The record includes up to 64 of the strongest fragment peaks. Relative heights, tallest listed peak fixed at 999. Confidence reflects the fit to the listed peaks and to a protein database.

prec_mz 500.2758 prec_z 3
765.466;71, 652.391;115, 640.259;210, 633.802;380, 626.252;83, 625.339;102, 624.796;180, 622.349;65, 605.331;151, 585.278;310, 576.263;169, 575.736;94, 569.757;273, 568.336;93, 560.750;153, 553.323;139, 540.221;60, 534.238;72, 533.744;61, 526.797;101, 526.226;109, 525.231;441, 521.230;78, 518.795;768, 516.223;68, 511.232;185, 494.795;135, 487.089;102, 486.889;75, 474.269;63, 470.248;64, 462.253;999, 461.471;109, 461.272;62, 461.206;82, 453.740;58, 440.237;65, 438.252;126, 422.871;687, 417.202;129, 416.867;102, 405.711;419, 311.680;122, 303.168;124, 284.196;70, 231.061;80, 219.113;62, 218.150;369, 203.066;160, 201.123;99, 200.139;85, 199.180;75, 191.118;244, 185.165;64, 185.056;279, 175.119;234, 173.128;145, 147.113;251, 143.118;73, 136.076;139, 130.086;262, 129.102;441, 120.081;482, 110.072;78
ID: AFSLNSNLVLHQR (90%)
PTMs: none | Elemental formula: C66H107N21O19 | Intensity explained: 13% | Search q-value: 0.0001 | Protein match: Zinc finger protein with KRAB and SCAN domains 1 (Zkscan1, Q8BGS3) | Position in protein: 411-423 | Species: Mus musculus | Observed mass: 1497.806 Da
Fragment ions: 110.072 (Imm-H); 120.081 (Imm-F); 175.119 (y1); 191.118 (a2); 219.113 (b2); 440.237 (y3); 553.323 (y4); 652.391 (y5); 765.466 (y6)

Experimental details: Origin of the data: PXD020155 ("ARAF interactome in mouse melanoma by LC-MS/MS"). Sample source (organism): Mus musculus. Sample details: strain: NRAS-mutated mouse melanoma cells; material: cultured melanoma cells; medium: HAM F-12 with 10% fetal bovine serum; extract: anti-ARAF immunoprecipitation, on-bead tryptic digest. Protein digestion was performed with trypsin. Instrument: Q Exactive HF-X; fragmentation: HCD.